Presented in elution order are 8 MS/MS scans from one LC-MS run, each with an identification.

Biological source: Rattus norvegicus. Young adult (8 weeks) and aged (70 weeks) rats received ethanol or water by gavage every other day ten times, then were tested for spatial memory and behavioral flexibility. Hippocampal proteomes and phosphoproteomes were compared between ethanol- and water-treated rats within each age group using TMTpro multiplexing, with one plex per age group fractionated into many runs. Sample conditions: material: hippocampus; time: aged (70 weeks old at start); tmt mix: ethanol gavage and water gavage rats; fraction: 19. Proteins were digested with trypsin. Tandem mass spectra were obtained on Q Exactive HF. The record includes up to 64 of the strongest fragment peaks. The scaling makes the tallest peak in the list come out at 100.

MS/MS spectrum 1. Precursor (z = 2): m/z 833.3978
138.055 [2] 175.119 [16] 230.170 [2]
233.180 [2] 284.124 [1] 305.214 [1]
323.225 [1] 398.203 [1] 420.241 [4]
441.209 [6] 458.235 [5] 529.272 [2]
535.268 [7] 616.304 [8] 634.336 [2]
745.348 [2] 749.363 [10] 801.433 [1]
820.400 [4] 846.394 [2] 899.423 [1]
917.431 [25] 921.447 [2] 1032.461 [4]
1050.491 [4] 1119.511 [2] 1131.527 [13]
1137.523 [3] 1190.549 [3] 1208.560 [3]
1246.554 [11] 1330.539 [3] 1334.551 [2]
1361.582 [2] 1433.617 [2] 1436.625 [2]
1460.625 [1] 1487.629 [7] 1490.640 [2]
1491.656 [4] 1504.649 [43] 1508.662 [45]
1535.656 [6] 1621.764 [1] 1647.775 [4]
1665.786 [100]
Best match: [+304.2071]-DDVDATESAPADR (confidence 99%)
Mass error: -0.2 ppm
Peak annotations: 175.119 (y1), 284.124 (PAD internal), 305.214 (tag ion), 420.241 (b1), 441.209 (y4-NH3), 458.235 (y4), 529.272 (y5), 535.268 (b2), 616.304 (y6), 634.336 (b3), 745.348 (y7), 749.363 (b4), 820.400 (b5), 846.394 (y8), 899.423 (y9-H2O), 917.431 (y9), 921.447 (b6), 1032.461 (y10), 1050.491 (b7), 1119.511 (b8-H2O), 1131.527 (y11), 1137.523 (b8), 1190.549 (b9-H2O), 1208.560 (b9), 1246.554 (y12), 1665.786 (precursor)

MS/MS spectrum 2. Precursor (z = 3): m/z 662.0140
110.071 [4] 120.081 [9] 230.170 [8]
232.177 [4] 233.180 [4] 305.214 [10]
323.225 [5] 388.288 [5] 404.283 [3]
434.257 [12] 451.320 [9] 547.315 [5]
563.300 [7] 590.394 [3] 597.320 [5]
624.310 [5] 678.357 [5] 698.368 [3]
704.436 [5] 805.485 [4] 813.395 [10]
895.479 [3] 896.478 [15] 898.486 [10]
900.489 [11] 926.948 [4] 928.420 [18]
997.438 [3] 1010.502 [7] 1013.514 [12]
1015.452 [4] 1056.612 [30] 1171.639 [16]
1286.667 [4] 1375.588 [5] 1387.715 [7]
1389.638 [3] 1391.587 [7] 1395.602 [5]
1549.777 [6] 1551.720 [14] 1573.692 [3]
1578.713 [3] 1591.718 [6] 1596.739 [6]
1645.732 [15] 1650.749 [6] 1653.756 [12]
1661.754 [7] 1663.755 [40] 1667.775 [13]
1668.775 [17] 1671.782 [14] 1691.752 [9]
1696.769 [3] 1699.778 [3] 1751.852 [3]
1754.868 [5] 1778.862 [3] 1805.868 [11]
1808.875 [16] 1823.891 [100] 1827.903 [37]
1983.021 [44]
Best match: [+304.2071]-EYTDDSFTNRK[+304.2071] (confidence 99%)
Mass error: +0.4 ppm
Species: Rattus norvegicus
Peak annotations: 120.081 (imm. F), 305.214 (tag ion), 434.257 (b1), 451.320 (y1), 590.394 (y2-NH3), 597.320 (b2), 698.368 (b3), 704.436 (y3-NH3), 805.485 (y4-NH3), 813.395 (b4), 928.420 (b5), 997.438 (b6-H2O), 1015.452 (b6), 1056.612 (y6), 1171.639 (y7), 1286.667 (y8), 1387.715 (y9)

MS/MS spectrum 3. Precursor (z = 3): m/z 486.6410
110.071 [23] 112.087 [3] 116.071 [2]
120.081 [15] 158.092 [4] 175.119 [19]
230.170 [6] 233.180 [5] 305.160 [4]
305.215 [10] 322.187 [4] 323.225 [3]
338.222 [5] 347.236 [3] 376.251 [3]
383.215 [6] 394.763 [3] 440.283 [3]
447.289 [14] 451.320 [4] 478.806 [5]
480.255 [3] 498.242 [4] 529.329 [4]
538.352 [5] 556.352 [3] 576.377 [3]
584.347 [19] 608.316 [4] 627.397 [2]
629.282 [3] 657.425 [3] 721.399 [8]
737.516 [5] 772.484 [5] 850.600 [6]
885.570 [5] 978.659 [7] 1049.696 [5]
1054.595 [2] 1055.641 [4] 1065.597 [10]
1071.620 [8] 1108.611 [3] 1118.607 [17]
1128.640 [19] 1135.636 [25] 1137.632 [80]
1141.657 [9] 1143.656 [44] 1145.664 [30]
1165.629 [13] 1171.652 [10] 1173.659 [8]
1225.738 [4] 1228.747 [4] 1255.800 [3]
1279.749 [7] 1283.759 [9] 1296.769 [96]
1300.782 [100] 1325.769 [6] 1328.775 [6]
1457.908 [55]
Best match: [+304.2071]-K[+304.2071]AGLASFR (confidence 90%)
Mass error: +0.0 ppm
Peak annotations: 112.087 (imm. R-NH3), 120.081 (imm. F), 158.092 (y1-NH3), 175.119 (y1), 305.160 (y2-NH3), 305.215 (tag ion), 322.187 (y2), 480.255 (y4), 721.399 (y7), 737.516 (b1), 978.659 (b4), 1049.696 (b5), 1457.908 (precursor)

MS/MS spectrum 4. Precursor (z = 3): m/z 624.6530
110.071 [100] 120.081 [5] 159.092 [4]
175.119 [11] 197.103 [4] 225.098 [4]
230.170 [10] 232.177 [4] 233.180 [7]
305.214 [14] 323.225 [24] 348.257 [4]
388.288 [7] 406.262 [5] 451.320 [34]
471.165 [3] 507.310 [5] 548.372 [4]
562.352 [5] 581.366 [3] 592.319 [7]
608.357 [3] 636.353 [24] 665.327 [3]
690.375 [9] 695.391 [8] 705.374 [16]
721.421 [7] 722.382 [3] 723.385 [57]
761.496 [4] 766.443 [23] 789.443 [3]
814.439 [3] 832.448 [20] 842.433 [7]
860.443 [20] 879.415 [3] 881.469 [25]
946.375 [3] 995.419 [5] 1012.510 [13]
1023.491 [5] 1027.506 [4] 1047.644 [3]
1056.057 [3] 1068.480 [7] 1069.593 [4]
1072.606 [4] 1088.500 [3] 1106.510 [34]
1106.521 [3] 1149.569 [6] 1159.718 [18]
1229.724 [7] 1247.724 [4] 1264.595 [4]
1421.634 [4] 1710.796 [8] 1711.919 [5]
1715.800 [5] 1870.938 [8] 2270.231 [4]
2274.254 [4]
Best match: [+304.2071]-TTESHMDWEK[+304.2071] (confidence 99%)
Mass error: -0.5 ppm
Species: Rattus norvegicus
Peak annotations: 110.071 (imm. H), 159.092 (imm. W), 197.103 (SH-CO internal), 225.098 (SH internal), 305.214 (tag ion), 406.262 (b1), 451.320 (y1), 471.165 (SHMD internal), 507.310 (b2), 562.352 (y2-H2O), 608.357 (a3), 636.353 (b3), 695.391 (a4), 705.374 (b4-H2O), 723.385 (b4), 766.443 (y3), 832.448 (a5), 842.433 (b5-H2O), 860.443 (b5), 881.469 (y4), 1012.510 (y5), 1088.500 (b7-H2O), 1106.510 (b7), 1149.569 (y6), 1421.634 (b9)

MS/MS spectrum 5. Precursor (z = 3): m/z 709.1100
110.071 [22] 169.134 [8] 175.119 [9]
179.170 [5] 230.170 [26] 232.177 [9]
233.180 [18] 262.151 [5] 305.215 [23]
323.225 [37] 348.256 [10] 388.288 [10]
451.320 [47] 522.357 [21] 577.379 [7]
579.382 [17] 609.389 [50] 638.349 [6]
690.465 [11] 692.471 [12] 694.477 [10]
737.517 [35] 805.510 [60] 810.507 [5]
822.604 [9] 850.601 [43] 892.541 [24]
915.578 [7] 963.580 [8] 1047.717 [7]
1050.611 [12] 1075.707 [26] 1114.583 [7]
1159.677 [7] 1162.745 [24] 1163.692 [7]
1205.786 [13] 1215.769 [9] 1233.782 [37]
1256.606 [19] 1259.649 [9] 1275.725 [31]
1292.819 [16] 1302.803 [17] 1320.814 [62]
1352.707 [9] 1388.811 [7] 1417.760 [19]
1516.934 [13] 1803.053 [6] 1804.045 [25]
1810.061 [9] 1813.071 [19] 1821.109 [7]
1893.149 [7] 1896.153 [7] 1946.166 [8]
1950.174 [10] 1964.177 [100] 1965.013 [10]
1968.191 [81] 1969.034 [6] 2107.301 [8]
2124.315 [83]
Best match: [+304.2071]-K[+304.2071]LPQSASPVSAK[+304.2071] (confidence 99%)
Mass error: -0.3 ppm
Species: Rattus norvegicus
Peak annotations: 305.215 (tag ion), 451.320 (y1), 522.357 (y2), 609.389 (y3), 737.517 (b1), 805.510 (y5), 822.604 (a2), 850.601 (b2), 892.541 (y6), 963.580 (y7), 1047.717 (a4), 1050.611 (y8), 1075.707 (b4), 1162.745 (b5), 1205.786 (a6), 1215.769 (b6-H2O), 1233.782 (b6), 1275.725 (y10), 1292.819 (a7), 1302.803 (b7-H2O), 1320.814 (b7), 1388.811 (y11), 1516.934 (b9)

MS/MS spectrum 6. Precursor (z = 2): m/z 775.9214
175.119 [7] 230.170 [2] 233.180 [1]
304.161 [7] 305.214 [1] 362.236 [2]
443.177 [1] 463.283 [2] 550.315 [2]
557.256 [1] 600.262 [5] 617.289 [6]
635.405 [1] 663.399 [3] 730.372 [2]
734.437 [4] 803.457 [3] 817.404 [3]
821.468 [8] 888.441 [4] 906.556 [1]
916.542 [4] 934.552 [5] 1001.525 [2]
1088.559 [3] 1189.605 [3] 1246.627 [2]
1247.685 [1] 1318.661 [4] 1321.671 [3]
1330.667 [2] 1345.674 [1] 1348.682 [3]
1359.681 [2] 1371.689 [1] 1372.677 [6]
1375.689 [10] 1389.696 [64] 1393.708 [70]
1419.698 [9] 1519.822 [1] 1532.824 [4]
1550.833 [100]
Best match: [+304.2071]-GTSLASLPSEER (confidence 99%)
Mass error: +0.6 ppm
Species: Rattus norvegicus
Peak annotations: 175.119 (y1), 304.161 (y2), 305.214 (tag ion), 362.236 (b1), 443.177 (PSEE internal), 463.283 (b2), 550.315 (b3), 600.262 (y5-NH3), 617.289 (y5), 635.405 (a4), 663.399 (b4), 730.372 (y6), 734.437 (b5), 803.457 (b6-H2O), 817.404 (y7), 821.468 (b6), 888.441 (y8), 906.556 (a7), 916.542 (b7-H2O), 934.552 (b7), 1001.525 (y9), 1088.559 (y10), 1189.605 (y11), 1247.685 (b10), 1550.833 (precursor)

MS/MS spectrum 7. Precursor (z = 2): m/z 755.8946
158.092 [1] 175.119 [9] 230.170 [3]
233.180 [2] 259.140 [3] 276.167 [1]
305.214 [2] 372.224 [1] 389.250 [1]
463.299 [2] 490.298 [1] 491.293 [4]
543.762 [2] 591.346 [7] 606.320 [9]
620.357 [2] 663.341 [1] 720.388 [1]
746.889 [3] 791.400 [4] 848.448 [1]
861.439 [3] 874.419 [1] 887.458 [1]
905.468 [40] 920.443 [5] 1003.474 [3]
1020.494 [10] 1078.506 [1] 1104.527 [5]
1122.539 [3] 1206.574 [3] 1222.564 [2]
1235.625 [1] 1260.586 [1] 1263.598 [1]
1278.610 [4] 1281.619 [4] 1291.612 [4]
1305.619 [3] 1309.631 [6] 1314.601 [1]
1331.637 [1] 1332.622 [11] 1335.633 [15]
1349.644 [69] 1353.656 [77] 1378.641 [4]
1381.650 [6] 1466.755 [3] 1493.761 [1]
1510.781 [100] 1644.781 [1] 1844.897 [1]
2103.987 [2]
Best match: [+304.2071]-WDGQETTLTR (confidence 99%)
Mass error: -0.1 ppm
Species: Rattus norvegicus
Peak annotations: 158.092 (y1-NH3), 175.119 (y1), 259.140 (y2-NH3), 276.167 (y2), 305.214 (tag ion), 372.224 (y3-NH3), 389.250 (y3), 463.299 (a1), 490.298 (y4), 491.293 (b1), 591.346 (y5), 606.320 (b2), 663.341 (b3), 720.388 (y6), 746.889 (precursor-H2O^2+), 791.400 (b4), 848.448 (y7), 887.458 (y8-H2O), 905.468 (y8), 920.443 (b5), 1003.474 (b6-H2O), 1020.494 (y9), 1104.527 (b7-H2O), 1122.539 (b7), 1235.625 (b8), 1510.781 (precursor)

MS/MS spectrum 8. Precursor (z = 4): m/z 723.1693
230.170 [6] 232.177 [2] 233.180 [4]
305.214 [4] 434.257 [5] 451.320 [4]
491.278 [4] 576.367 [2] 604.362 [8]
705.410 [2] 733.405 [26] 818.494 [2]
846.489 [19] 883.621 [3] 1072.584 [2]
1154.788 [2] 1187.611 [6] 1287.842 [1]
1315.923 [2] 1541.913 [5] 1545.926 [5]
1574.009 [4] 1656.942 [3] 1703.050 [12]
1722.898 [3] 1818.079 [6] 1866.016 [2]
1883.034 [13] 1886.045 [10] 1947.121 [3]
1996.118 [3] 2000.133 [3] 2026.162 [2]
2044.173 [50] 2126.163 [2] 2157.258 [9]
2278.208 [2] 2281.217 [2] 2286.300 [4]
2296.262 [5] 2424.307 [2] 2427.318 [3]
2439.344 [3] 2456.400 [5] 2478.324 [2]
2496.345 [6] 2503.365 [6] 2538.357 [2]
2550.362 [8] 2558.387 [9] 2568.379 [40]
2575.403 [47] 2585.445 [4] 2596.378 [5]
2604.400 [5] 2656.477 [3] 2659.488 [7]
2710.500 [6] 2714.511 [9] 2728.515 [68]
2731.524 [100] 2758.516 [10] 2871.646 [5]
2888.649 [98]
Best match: [+304.2071]-EGLELPEDEEEK[+304.2071]K[+304.2071]K[+304.2071] (confidence 99%)
Mass error: -0.3 ppm
Peak annotations: 305.214 (tag ion), 434.257 (b1), 451.320 (y1), 491.278 (b2), 576.367 (a3), 604.362 (b3), 705.410 (a4), 733.405 (b4), 818.494 (a5), 846.489 (b5), 883.621 (y2), 1072.584 (b7), 1187.611 (b8), 1315.923 (y3), 1574.009 (y5), 1703.050 (y6), 1818.079 (y7), 1947.121 (y8), 2026.162 (y9-H2O), 2044.173 (y9), 2157.258 (y10), 2286.300 (y11), 2439.344 (b13), 2456.400 (y13)